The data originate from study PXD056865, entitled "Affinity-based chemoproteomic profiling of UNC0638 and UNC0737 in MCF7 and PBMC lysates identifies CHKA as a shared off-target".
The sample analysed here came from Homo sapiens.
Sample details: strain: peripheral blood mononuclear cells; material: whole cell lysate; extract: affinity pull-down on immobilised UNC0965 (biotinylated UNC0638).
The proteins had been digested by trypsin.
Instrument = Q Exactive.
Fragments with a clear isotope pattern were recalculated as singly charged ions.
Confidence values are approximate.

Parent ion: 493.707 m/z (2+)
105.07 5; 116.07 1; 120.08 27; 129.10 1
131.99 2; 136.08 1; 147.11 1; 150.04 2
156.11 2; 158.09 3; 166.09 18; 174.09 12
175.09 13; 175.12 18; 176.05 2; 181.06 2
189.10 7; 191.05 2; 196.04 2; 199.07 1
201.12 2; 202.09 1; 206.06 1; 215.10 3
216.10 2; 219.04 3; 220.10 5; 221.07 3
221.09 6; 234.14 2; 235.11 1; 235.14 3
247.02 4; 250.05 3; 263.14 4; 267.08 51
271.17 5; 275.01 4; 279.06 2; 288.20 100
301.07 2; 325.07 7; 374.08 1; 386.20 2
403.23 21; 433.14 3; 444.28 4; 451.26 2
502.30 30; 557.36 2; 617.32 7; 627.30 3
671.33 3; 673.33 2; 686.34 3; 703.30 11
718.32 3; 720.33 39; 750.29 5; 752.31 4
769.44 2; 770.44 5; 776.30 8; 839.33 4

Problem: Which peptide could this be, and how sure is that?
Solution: EMDC[+57.0215]YLR (0.85) / another sequence or form (0.15)

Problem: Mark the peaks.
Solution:
288.20	y2
175.12	y1
271.17	y2-NH3
158.09	y1-NH3
451.26	y3
136.08	Y immonium

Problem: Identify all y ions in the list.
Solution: y1, y2 and y3.

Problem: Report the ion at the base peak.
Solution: m/z 288.20 corresponds to y2, i.e. the last 2 residues (LR), charge 1+.

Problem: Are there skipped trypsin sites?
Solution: Zero missed sites.